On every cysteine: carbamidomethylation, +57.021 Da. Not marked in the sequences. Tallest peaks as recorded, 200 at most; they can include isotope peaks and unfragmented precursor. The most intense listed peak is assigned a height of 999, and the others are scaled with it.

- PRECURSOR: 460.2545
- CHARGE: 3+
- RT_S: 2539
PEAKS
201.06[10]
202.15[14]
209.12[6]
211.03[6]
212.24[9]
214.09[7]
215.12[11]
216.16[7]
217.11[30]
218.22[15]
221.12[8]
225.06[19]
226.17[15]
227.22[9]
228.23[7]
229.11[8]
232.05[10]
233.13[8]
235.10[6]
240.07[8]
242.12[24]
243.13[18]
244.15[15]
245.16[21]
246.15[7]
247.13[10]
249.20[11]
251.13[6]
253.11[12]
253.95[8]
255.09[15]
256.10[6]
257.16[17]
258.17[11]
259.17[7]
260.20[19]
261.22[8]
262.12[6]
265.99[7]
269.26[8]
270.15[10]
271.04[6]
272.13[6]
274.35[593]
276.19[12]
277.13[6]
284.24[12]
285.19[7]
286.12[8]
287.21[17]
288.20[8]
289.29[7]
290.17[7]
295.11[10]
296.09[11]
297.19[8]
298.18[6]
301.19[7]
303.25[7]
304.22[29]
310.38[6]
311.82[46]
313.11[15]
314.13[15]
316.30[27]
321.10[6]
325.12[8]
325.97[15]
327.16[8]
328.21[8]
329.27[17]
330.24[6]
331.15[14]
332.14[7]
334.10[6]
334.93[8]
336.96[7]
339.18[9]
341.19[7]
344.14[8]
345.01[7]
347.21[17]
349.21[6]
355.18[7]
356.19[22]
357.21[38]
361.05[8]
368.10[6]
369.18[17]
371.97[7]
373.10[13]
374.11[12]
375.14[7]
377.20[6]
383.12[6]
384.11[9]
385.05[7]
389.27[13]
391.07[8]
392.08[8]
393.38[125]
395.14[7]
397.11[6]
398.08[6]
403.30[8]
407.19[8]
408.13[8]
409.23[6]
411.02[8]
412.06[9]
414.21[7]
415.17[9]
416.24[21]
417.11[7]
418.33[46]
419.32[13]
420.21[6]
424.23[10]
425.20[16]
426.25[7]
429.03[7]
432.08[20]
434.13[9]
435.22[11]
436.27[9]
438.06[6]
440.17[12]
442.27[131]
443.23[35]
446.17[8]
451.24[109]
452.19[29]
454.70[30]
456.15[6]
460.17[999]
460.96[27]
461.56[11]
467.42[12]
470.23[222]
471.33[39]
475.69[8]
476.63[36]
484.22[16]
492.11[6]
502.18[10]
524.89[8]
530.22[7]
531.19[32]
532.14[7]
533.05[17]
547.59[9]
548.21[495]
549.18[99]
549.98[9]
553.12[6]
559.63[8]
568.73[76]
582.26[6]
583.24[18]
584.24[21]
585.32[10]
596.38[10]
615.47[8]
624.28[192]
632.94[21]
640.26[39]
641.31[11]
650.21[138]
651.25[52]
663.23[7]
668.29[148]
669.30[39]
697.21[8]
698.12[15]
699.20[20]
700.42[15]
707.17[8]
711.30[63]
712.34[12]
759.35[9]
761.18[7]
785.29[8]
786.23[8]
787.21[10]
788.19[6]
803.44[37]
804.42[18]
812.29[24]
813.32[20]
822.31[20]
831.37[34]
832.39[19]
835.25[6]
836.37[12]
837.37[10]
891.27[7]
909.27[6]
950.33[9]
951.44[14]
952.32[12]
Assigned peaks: a2 (242.12) | b2-NH3 (253.11) | b3 (357.21) | a4 (442.27) | y3 (451.24) | b4 (470.23) | b4 iso1 (471.33) | y4 (548.21) | y4 iso1 (549.18) | b6 (668.29) | b6 iso1 (669.30) | y5 (711.30) | y5 iso1 (712.34) | y6 (812.29) | b7 (831.37) | b7 iso1 (832.39)
Interpretation: RISLPTYPFER
ID confidence: 99%
Molecular formula: C64H99N17O17
Theoretical neutral mass: 1377.7405 Da
Mass error: +0.9 ppm
Explained intensity: 26%
Bonds covered: 6 of 10
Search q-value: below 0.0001
Protein: Polyketide synthase PksL (pksL, Q05470)
Protein positions: 1018-1028
Taxon: Bacillus subtilis
Precursor neutral mass: 1377.742 Da

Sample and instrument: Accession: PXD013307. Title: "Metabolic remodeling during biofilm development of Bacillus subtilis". Species of origin: Bacillus subtilis subsp. subtilis NCIB 3610 = ATCC 6051 = DSM 10. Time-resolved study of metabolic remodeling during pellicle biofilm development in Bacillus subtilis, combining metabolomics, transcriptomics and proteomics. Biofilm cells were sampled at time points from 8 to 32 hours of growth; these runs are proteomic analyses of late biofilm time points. Recorded for this sample: strain: NCIB 3610; material: pellicle biofilm cells; time: 28 h. Protein digestion was performed with trypsin. The technique used to fragment the peptides was HCD. Fragment masses are of low resolution, good to about 0.5 m/z.